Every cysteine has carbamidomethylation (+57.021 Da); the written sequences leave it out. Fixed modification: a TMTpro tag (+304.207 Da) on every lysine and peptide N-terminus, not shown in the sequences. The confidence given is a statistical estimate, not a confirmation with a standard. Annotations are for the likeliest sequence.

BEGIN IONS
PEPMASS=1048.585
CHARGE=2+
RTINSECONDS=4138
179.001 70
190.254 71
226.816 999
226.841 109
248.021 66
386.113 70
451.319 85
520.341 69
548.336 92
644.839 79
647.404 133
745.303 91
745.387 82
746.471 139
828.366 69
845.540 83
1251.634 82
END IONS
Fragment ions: 451.32 (y1), 520.34 (a3), 548.34 (b3), 647.40 (b4), 746.47 (b5), 845.54 (b6), 1251.63 (y9)
Best match: SGVVVVGAQWGDEGK (confidence 0.90)
Modifications: only the fixed ones | Theoretical neutral mass: 2095.1559 Da | From protein: Adenylosuccinate synthetase (purA, Q6MN06) | Measured neutral mass: 2095.155 Da | Order not shown by the fragments: S1-V3, G7-G14

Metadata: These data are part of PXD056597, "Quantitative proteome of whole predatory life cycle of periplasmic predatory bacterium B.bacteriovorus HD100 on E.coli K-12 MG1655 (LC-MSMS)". The sample material stems from Bdellovibrio bacteriovorus HD100. Experimental condition: strain: HD100 and K-12 MG1655; material: cell pellet; genotype: wild type; medium: Ca/HEPES buffer. The enzyme used for digestion was trypsin. The data come from Orbitrap Fusion Lumos.